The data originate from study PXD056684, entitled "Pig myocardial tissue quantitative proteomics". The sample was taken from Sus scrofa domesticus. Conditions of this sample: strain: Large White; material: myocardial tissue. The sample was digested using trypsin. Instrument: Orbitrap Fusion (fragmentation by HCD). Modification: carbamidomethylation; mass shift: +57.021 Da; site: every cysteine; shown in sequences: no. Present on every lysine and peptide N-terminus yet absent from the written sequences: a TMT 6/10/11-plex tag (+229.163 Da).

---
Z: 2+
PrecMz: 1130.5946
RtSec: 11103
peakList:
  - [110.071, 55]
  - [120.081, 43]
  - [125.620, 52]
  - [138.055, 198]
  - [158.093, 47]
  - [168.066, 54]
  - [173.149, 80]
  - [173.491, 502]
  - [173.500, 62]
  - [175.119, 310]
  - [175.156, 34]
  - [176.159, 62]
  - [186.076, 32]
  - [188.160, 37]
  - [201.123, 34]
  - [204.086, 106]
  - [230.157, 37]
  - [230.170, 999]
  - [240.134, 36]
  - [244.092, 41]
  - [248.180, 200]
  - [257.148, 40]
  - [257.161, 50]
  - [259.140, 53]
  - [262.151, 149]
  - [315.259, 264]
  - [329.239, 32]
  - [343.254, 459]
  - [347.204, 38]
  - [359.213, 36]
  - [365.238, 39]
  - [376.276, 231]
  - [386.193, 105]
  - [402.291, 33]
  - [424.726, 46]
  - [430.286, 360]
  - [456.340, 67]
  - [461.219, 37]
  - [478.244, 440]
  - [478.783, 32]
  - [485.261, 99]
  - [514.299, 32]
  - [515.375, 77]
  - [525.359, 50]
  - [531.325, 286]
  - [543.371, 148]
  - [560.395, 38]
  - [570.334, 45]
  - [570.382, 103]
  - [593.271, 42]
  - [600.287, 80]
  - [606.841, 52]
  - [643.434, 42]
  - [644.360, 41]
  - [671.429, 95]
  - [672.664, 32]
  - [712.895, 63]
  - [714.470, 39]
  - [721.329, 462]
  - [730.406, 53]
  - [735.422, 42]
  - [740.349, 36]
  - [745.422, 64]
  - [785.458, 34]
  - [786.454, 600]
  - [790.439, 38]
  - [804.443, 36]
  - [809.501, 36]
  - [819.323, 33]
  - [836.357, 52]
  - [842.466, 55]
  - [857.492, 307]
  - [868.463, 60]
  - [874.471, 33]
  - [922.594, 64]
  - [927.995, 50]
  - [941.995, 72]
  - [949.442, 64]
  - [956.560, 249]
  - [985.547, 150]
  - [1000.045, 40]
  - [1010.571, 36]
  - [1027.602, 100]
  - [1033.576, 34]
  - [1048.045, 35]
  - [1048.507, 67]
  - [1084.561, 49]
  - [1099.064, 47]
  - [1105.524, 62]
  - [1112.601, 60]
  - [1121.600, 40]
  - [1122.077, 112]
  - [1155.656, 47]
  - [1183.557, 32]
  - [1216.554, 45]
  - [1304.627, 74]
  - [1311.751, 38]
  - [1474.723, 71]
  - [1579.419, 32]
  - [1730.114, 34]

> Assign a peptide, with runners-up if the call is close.
LSLQDAVAQGVIDQDMATR, 99%

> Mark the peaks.
158.09 -> y1-NH3, 175.12 -> y1, 201.12 -> internal SL, 230.17 -> tag ion, 244.09 -> internal QD, 259.14 -> y2-NH3, 315.26 -> a1, 343.25 -> b1, 347.20 -> y3, 402.29 -> a2, 430.29 -> b2, 461.22 -> y4-NH3, 478.24 -> y4, 515.38 -> a3, 525.36 -> b3-H2O, 543.37 -> b3, 593.27 -> y5, 643.43 -> a4, 671.43 -> b4, 721.33 -> y6, 786.45 -> b5, 819.32 -> y7-NH3, 836.36 -> y7, 857.49 -> b6, 949.44 -> y8, 956.56 -> b7, 1010.57 -> b8-NH3, 1027.60 -> b8, 1048.51 -> y9, 1105.52 -> y10, 1122.08 -> precursor-NH3 2+, 1155.66 -> b9, 1216.55 -> y11-NH3, 1304.63 -> y12, 1311.75 -> b11, 1474.72 -> y14

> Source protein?
Desmoplakin (A0A480EUM4), residues 2683 to 2701 (shared; other genes: 5).

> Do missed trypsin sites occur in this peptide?
Count: 0.

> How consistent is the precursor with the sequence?
The theoretical m/z is 1130.5939, which gives an error of +0.6 ppm.

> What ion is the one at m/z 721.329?
It is y6 at m/z 721.329: the last 6 residues (QDMATR), charge 1+.